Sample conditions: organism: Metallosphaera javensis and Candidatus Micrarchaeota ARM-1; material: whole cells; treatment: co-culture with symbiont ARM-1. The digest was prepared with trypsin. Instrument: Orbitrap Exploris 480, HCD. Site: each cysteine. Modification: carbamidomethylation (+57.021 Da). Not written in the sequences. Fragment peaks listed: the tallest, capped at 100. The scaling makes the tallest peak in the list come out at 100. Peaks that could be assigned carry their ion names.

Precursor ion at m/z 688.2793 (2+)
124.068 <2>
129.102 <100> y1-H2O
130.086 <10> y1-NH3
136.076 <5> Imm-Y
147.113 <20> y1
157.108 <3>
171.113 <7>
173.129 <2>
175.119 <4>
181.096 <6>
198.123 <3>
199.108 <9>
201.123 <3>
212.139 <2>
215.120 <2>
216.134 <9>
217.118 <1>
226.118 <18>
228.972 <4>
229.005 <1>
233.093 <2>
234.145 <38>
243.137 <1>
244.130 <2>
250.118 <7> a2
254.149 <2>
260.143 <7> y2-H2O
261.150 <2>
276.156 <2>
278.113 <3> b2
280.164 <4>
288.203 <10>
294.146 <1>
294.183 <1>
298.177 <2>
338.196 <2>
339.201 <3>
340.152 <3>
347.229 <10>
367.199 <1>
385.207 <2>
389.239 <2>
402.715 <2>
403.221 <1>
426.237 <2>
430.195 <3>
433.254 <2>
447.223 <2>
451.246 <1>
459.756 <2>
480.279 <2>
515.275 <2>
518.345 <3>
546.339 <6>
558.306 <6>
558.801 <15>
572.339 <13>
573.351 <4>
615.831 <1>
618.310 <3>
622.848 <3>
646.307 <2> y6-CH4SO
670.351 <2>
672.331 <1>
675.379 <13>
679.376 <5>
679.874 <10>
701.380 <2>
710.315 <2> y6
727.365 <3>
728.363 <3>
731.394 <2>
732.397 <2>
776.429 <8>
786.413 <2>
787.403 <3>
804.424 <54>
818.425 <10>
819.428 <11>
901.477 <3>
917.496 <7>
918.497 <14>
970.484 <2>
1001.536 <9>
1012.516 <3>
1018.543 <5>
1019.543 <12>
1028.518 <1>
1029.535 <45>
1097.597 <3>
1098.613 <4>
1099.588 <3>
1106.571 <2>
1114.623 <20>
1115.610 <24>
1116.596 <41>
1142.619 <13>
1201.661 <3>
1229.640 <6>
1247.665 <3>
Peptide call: NYEQMGPM[+15.9949]MMK
Reliability: 25%
Other candidates: NYEQM[+15.9949]GPMMMK (prob. 25%); NYEQMGPMMM[+15.9949]K (prob. 20%); NYEQMGPMM[+15.9949]MK (prob. 20%)
Observed mass: 1374.544 Da